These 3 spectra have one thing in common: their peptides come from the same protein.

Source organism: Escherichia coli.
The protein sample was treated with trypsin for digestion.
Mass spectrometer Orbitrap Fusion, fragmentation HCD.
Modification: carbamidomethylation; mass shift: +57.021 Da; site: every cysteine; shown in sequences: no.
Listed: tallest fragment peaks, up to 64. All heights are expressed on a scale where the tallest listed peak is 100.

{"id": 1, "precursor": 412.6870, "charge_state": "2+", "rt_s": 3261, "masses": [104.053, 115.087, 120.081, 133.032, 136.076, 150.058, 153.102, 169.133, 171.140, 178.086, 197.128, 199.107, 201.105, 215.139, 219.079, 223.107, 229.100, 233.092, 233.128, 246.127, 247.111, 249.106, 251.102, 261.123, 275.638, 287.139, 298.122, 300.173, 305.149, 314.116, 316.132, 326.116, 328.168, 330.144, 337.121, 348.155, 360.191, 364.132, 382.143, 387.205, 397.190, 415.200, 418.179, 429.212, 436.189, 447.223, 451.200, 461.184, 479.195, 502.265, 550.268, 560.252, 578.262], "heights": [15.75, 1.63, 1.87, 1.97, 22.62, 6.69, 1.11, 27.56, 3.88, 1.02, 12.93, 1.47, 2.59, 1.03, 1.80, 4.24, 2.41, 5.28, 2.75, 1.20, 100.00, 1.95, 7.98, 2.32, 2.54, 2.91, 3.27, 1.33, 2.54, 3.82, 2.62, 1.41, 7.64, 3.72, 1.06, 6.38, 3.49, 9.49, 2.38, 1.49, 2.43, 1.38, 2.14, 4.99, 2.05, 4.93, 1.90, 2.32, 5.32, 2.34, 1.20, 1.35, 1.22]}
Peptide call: YSMPVPM 0.98
Peak identities: 247.111 [y(2)], 169.133 [internal PV-CO], 136.076 [imm. Y], 104.053 [imm. M], 197.128 [internal PV], 364.132 [b(3)-H2O], 251.102 [b(2)], 328.168 [y(3)-H2O], 150.058 [y(1)], 479.195 [b(4)], 233.092 [b(2)-H2O], 223.107 [a(2)], 298.122 [internal SMP-H2O], 316.132 [internal SMP], 229.100 [y(2)-H2O], 382.143 [b(3)], 461.184 [b(4)-H2O], 451.200 [a(4)], 219.079 [internal SM], 415.200 [internal SMPV], 560.252 [b(5)-H2O], 578.262 [b(5)], 550.268 [a(5)]

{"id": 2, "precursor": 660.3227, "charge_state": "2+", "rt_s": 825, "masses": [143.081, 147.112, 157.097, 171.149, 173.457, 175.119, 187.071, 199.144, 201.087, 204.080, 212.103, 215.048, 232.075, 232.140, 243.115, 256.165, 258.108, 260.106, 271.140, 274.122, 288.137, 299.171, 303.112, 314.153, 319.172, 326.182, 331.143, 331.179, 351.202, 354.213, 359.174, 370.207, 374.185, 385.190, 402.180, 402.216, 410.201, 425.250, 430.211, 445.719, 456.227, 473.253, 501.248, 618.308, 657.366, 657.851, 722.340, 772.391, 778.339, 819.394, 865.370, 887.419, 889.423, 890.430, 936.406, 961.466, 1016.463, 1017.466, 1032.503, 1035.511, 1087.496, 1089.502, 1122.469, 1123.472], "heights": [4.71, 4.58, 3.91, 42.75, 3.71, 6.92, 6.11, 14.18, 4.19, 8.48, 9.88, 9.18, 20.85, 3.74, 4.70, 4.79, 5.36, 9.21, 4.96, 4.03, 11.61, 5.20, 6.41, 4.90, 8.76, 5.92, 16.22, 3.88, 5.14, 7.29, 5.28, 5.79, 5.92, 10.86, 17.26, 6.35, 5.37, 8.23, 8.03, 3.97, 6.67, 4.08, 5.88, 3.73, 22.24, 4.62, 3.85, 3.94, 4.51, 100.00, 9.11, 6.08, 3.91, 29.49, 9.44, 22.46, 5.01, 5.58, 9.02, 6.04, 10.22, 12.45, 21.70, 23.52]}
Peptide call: VGMAAAPSGASTGSR 0.99
Peak identities: 819.394 [y(9)], 890.430 [y(10)], 961.466 [y(11)], 331.143 [internal GMAA], 288.137 [b(3)], 260.106 [internal GMA], 1032.503 [y(12)], 319.172 [y(3)], 430.211 [b(5)], 175.119 [y(1)], 402.216 [a(5)], 501.248 [b(6)], 410.201 [y(9)^2+], 359.174 [b(4)], 473.253 [a(6)], 274.122 [internal MAA], 445.719 [y(10)^2+], 157.097 [b(2)], 331.179 [a(4)], 722.340 [y(8)]

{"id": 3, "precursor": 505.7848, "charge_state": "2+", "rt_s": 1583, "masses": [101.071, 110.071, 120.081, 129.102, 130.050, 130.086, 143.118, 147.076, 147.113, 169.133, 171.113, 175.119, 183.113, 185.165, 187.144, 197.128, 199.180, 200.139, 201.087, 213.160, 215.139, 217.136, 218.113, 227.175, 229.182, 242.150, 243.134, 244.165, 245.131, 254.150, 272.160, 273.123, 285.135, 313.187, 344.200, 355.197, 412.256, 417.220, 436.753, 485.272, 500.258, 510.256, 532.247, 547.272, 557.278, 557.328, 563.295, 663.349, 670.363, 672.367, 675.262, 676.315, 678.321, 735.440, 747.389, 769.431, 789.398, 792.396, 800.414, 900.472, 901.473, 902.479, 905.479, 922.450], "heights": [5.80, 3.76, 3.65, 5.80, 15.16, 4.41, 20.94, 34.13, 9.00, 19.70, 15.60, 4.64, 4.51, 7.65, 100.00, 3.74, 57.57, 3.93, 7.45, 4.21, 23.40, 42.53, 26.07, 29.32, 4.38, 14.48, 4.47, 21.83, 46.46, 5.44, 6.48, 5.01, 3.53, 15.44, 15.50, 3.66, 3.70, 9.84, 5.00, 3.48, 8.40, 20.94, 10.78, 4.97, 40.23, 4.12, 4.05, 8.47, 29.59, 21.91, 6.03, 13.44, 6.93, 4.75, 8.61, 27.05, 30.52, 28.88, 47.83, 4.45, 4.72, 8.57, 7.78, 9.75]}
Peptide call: AVAAVNGPIAQ 0.99
Peak identities: 147.076 [y(1)], 218.113 [y(2)], 143.118 [a(2)], 171.113 [b(2)], 313.187 [b(4)], 130.050 [y(1)-NH3], 242.150 [b(3)], 663.349 [b(8)-NH3], 201.087 [y(2)-NH3], 101.071 [imm. Q], 412.256 [b(5)], 485.272 [y(5)]

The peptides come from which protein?
Enolase (eno, P0A6Q1).

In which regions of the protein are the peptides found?
VGMAAAPSGASTGSR (32-46), AVAAVNGPIAQ (67-77), YSMPVPM (144-150).

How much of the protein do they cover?
33 of 432 residues (8%).